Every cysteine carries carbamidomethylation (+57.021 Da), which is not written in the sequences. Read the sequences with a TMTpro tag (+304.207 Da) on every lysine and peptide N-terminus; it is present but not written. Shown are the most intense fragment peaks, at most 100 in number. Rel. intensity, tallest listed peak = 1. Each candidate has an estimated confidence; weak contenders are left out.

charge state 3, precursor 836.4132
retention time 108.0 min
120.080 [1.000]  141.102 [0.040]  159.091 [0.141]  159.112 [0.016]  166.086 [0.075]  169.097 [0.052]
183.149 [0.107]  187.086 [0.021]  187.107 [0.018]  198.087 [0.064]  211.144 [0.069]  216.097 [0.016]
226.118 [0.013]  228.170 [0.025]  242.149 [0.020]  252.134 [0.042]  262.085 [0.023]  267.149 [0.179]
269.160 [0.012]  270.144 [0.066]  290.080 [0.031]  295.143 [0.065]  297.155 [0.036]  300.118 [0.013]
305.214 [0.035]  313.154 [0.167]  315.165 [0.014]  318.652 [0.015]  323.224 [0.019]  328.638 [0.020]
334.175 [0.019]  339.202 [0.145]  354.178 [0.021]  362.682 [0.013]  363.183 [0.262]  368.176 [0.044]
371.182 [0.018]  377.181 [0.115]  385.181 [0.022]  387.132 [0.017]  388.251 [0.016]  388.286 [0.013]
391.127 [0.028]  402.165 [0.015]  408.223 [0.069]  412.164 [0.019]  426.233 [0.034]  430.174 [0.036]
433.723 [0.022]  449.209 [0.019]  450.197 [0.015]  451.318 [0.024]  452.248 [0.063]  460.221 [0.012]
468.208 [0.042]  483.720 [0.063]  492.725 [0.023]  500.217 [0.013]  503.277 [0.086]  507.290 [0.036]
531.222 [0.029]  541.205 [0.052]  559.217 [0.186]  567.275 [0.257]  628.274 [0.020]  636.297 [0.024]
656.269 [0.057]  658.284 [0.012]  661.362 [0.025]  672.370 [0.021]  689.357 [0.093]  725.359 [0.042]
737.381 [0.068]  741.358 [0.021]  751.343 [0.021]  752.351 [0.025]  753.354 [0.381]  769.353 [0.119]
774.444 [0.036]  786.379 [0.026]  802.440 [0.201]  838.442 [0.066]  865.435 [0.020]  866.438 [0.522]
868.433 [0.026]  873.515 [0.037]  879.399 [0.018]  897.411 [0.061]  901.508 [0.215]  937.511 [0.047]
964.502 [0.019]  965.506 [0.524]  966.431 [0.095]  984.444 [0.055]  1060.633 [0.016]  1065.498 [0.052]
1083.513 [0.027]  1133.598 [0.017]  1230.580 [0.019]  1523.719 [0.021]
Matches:
1. M(ox)DWLVPATCEPIQSVFFF (confidence 0.99)
Elemental formula: C112[13C]7H172N22[15N]2O31S2 | Mass error: -2.4 ppm | Explained intensity: 71% | Cleavages seen: 10 of 17 | Protein match: Vitronectin (VTN, P04004) | Species: Homo sapiens | Stretches of unproven order: P6-A7, T8-E10, P11-V15
Assigned peaks:
120.080: Imm-F
965.506: b5+
866.438: b4+
753.354: b3+
567.275: b2+
901.508: b5-CH4SO+
802.440: b4-CH4SO+
559.217: int(PATCE)
313.154: y2+
339.202: int(PIQ)
159.091: Imm-W
183.149: int(PI-CO)
689.357: b3-CH4SO+
503.277: b2-CH4SO+
166.086: y1+
211.144: int(PI)
838.442: a4+
270.144: int(PAT)
295.143: y2-H2O+
198.087: int(QS-H2O)
452.248: b1+
656.269: int(PATCEP)
169.097: int(PA)
937.511: a5+
725.359: a3+
252.134: int(PAT-H2O)
141.102: int(PA-CO)
297.155: int(QSV-H2O)
430.174: int(PATC)
305.214: intact tag
426.233: int(PIQS)
290.080: int(CE)
391.127: int(TCE)
262.085: int(TC)
672.370: int(PIQSVF)
1523.719: b10+
242.149: int(IQ)
334.175: int(SVF)
187.107: int(SV)
387.132: int(CEP)
1133.598: b7+
159.112: int(SV-CO)
216.097: int(QS)
315.165: int(QSV)
500.217: int(CEPI)
460.221: y3+

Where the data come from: Sample from Homo sapiens. The digesting enzyme was trypsin. Instrument: Orbitrap Exploris 480; fragmentation: HCD.